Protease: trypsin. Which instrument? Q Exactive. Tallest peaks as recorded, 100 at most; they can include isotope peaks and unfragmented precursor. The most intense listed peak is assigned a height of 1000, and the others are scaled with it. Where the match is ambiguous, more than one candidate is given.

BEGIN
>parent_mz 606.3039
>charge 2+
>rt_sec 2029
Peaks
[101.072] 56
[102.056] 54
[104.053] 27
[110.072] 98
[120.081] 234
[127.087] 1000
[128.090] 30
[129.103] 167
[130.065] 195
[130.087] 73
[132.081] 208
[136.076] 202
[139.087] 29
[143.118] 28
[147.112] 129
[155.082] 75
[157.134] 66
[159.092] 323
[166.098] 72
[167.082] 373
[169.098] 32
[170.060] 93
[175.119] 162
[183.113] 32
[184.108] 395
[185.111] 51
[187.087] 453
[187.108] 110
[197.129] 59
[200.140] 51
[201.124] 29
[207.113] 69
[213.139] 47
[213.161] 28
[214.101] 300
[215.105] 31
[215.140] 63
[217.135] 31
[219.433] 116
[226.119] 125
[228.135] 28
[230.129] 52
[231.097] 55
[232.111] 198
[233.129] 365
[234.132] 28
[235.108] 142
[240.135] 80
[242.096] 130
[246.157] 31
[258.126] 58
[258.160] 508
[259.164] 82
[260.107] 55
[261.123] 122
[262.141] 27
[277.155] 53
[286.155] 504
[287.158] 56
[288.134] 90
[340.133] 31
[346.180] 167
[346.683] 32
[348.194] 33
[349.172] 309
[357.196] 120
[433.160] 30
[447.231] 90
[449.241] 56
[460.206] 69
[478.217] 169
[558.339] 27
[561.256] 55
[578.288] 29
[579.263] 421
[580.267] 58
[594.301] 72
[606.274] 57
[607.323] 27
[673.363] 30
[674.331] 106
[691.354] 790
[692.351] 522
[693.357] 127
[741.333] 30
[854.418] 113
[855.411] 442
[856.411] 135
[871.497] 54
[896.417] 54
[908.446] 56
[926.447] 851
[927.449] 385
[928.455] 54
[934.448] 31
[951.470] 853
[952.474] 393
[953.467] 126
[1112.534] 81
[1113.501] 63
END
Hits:
1) VWAYLTESDK, firm
PTMs: none; Formula: C56H82N12O18; Monoisotopic mass: 1210.5870 Da; Precursor error: +5.1 ppm; Matched intensity: 36%; Bond coverage: 8 of 9
Interpreted peaks: 102.056 immonium E, 129.103 y1-H2O, 130.087 y1-NH3, 136.076 immonium Y, 147.112 y1, 159.092 immonium W, 258.160 a2, 259.164 a2 isotope, 262.141 y2, 286.155 b2, 287.158 b2 isotope, 348.194 internal AYL, 349.172 y3, 357.196 b3, 433.160 internal TESD, 449.241 internal AYLT, 460.206 y4-H2O, 478.217 y4, 561.256 y5-H2O, 579.263 y5, 580.267 y5 isotope, 674.331 y6-H2O, 855.411 y7, 856.411 y7 isotope, 908.446 y8-H2O, 926.447 y8, 927.449 y8 isotope, 928.455 y8 2nd isotope, 1112.534 y9